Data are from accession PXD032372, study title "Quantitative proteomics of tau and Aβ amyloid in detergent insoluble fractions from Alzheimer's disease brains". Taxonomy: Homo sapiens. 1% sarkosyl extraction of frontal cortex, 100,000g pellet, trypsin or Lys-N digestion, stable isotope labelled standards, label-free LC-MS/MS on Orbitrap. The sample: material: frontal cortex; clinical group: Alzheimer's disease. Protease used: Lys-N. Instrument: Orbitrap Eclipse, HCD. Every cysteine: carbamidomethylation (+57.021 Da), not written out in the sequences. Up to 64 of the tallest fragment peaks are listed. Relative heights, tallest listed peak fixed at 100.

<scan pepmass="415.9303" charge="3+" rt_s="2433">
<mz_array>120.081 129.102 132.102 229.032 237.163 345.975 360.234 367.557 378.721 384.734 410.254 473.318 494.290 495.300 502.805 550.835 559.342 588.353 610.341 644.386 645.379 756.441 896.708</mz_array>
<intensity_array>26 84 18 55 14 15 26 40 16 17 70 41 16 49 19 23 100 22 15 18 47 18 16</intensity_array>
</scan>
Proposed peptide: KIRIFDLGRK
Est. probability: 0.99
Modified residues: none; Formula: C57H100N18O13; Monoisotopic mass: 1244.7717 Da; Precursor mass error: -2.1 ppm; Bond coverage: 5 of 9; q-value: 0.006
Matched peaks: 559.342 is y9^2+, 129.102 is y1-H2O, 410.254 is prec-NH3^3+, 473.318 is y4, 360.234 is y3, 120.081 is immonium F, 550.835 is y9-NH3^2+, 588.353 is y5, 502.805 is y8^2+, 756.441 is b6-NH3, 378.721 is b6-NH3^2+, 494.290 is y8-NH3^2+, 237.163 is y4^2+